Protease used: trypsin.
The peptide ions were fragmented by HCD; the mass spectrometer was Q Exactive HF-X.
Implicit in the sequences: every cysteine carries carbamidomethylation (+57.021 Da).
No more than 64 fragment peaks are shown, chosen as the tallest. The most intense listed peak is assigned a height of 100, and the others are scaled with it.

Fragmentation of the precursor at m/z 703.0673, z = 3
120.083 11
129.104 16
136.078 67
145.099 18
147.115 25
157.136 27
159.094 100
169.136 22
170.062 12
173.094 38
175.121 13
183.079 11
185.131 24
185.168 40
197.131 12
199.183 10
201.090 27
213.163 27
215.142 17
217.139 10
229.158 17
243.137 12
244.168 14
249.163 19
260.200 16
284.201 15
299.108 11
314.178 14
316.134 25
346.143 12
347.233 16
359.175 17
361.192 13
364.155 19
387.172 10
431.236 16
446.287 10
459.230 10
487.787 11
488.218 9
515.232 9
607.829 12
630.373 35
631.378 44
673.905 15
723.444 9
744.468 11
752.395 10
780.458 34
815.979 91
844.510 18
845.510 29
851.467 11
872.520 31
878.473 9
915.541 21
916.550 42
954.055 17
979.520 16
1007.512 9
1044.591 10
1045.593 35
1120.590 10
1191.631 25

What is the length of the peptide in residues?
The peptide has 19 residues.

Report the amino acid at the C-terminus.
K (lysine).

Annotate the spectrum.
147.115 (y1 +K), 260.200 (y2 +L), 347.233 (y3 +S), 673.905 (y12++), 723.444 (y13++ +V), 780.458 (y14++ +N), 815.979 (y15++ +A), 872.520 (y16++ +I), 954.055 (y17++ +Y), 201.090 (b2 +EA), 364.155 (b3 +Y), 129.104 (y1-H2O), 215.142 (y4-NH3++), 183.079 (b2-H2O), 346.143 (b3-H2O), 459.230 (b4-H2O), 173.094 (a2), 120.083 (imm F), 136.078 (imm Y)

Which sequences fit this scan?
EAYIANVLRPFTTNAVSLK - confident
Probably co-isolated: TAWEATLPCLLK (2+), giving 359.175 (b3), 488.218 (b4), 630.373 (y5), 844.510 (y7), 915.541 (y8), 1044.591 (y9)